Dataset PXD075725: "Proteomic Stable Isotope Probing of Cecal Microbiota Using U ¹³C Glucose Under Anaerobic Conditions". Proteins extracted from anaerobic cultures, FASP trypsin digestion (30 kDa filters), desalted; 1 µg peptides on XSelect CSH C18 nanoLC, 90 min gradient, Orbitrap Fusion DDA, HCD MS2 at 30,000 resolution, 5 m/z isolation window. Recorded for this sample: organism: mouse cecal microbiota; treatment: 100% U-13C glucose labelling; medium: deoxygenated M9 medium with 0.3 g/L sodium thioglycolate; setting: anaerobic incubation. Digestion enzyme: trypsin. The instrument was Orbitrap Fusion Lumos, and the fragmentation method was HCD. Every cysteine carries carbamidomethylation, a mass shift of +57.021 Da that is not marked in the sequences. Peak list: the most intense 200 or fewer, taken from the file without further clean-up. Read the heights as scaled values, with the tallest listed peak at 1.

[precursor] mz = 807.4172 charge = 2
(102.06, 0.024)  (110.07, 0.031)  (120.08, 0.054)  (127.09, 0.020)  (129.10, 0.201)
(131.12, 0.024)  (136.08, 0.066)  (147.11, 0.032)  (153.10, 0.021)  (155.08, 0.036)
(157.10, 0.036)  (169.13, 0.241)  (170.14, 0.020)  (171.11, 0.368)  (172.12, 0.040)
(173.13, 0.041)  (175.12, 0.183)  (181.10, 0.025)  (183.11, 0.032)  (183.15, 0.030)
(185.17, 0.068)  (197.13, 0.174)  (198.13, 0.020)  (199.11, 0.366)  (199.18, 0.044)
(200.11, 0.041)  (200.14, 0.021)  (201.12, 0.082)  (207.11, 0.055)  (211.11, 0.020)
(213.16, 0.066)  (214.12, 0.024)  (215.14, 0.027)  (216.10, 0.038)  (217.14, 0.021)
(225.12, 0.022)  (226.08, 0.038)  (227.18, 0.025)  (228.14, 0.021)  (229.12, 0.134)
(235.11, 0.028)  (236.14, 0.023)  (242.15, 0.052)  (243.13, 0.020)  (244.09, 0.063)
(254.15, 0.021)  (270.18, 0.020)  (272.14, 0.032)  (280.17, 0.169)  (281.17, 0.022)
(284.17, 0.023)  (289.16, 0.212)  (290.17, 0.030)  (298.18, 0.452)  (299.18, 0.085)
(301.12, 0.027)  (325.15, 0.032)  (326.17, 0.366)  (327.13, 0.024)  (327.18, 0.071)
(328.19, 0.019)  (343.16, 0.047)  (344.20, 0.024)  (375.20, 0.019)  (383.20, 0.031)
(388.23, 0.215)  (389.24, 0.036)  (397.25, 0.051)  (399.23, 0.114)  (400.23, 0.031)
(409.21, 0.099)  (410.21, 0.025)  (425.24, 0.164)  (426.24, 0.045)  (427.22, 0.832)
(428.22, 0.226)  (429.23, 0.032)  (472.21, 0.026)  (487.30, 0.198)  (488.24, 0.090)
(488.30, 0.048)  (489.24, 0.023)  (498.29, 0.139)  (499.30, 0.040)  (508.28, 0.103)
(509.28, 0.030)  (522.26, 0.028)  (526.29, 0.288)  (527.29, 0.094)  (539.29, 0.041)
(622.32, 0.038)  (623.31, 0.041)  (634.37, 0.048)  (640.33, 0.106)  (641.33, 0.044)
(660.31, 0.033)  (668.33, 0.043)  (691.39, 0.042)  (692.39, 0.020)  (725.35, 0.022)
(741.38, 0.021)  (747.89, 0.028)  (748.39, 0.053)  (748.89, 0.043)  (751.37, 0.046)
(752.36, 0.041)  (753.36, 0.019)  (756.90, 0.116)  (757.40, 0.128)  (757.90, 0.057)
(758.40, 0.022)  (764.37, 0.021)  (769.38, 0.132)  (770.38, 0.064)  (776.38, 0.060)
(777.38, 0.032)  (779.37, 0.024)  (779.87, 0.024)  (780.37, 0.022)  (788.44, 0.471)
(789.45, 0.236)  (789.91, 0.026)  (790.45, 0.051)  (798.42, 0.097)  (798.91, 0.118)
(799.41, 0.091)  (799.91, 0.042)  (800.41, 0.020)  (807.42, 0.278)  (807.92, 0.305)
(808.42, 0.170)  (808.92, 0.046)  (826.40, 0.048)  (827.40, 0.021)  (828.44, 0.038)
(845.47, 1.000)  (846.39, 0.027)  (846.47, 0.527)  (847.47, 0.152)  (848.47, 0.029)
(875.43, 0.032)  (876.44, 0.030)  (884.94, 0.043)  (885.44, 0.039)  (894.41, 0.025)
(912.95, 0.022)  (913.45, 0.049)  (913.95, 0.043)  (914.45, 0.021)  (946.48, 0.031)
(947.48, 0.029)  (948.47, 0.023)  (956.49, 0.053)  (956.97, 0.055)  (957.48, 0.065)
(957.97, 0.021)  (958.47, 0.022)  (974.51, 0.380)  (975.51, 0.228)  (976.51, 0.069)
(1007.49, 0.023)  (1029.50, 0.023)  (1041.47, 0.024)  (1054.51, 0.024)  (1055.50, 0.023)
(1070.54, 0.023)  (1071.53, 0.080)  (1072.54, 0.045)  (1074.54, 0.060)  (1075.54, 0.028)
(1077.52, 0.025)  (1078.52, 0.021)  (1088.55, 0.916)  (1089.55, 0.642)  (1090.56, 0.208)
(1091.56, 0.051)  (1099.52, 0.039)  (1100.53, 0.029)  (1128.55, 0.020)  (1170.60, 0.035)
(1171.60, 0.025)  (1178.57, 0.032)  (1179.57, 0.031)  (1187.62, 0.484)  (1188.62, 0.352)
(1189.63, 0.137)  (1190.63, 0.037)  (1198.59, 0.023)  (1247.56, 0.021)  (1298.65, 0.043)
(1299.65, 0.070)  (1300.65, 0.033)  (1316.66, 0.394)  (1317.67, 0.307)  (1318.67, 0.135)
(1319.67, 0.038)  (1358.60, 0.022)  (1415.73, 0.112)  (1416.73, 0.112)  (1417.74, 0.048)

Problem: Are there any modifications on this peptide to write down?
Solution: No modification to report.

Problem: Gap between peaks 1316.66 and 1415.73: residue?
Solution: They sit 99.07 apart, and that matches valine (V) (residue mass 99.07).

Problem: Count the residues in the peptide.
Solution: Number of residues: 15.

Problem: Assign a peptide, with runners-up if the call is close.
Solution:
1. TPVEVNEGPGFVVNR: very strong

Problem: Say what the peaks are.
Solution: y8 at 845.47, y10 at 1088.55, b4 at 427.22, y10 13C at 1089.55, y8 13C at 846.47, y11 at 1187.62, y7 at 788.44, b3 at 298.18, y12 at 1316.66, y9 at 974.51, a2 at 171.11, b2 at 199.11, PVE internal at 326.17, y11 13C at 1188.62, y12 13C at 1317.67, parent²⁺ 13C at 807.92, b5 at 526.29, parent²⁺ at 807.42, PV-CO internal at 169.13, y7 13C at 789.45, y9 13C at 975.51, b4 13C at 428.22, y3 at 388.23, y2 at 289.16, y10 13C2 at 1090.56, y4 at 487.30, y1 at 175.12, PV internal at 197.13, parent²⁺ 13C2 at 808.42, b3-H2O at 280.17, PVEV internal at 425.24, y8 13C2 at 847.47, a5 at 498.29, y11 13C2 at 1189.63, y12 13C2 at 1318.67, VE internal at 229.12, b7 at 769.38, y14²⁺ 13C at 757.40, parent-NH3²⁺ at 798.91, y14²⁺ at 756.90, a4 at 399.23, y13 13C at 1416.73, y13 at 1415.73, b6 at 640.33, b5-H2O at 508.28, b4-H2O at 409.21, parent-H2O²⁺ at 798.42, b5 13C at 527.29, parent-NH3²⁺ 13C at 799.41, b3 13C at 299.18, VE-CO internal at 201.12, y10-NH3 at 1071.53, PVE internal 13C at 327.18, y12-NH3 at 1299.65, y9 13C2 at 976.51, b7 13C at 770.38, NE internal at 244.09, y14²⁺ 13C2 at 757.90, imm F at 120.08, y14-NH3²⁺ at 748.39, y9-H2O at 956.49, y7 13C2 at 790.45, y10 13C3 at 1091.56, y5 at 634.37, y13 13C2 at 1417.74, y4 13C at 488.30, b8 at 826.40, EVN internal at 343.16, b7-H2O at 751.37, parent²⁺ 13C3 at 808.92, PVEV internal 13C at 426.24, y10-NH3 13C at 1072.54, b6 13C at 641.33, y12-H2O at 1298.65, PVEVNE internal at 668.33, y14-NH3²⁺ 13C at 748.89, parent-NH3²⁺ 13C2 at 799.91, y6 at 691.39, b2 13C at 200.11, b7-NH3 at 752.36, PVEVN internal at 539.29, b6-NH3 at 623.31, a2 13C at 172.12, a5 13C at 499.30, y12 13C3 at 1319.67, NE-CO internal at 216.10, y8-NH3 at 828.44, NE-H2O internal at 226.08, b6-H2O at 622.32, y11 13C3 at 1190.63, GP internal at 155.08, y3 13C at 389.24, y11-NH3 at 1170.60, y12-NH3 13C at 1300.65, EVN-H2O internal at 325.15, y2-NH3 at 272.14, b4 13C2 at 429.23, a4 13C at 400.23, y2 13C at 290.17, b5-H2O 13C at 509.28, y8 13C3 at 848.47, y14-H2O²⁺ at 747.89, NEG internal at 301.12, EVNE internal at 472.21, b2-H2O at 181.10, y11-NH3 13C at 1171.60, b4-H2O 13C at 410.21, imm E at 102.06, VN internal at 214.12, y10-H2O at 1070.54, b3-H2O 13C at 281.17, y14²⁺ 13C3 at 758.40, b8 13C at 827.40, a7 at 741.38, GP-CO internal at 127.09, parent-NH3²⁺ 13C3 at 800.41, PV-CO internal 13C at 170.14, VE-H2O internal at 211.11, PV internal 13C at 198.13, y6 13C at 692.39, a3 at 270.18, b7-NH3 13C at 753.36, VEV internal at 328.19

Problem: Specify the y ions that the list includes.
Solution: y1, y2, y3, y4, y5, y6, y7, y8, y9, y10, y11, y12, y13 and y14.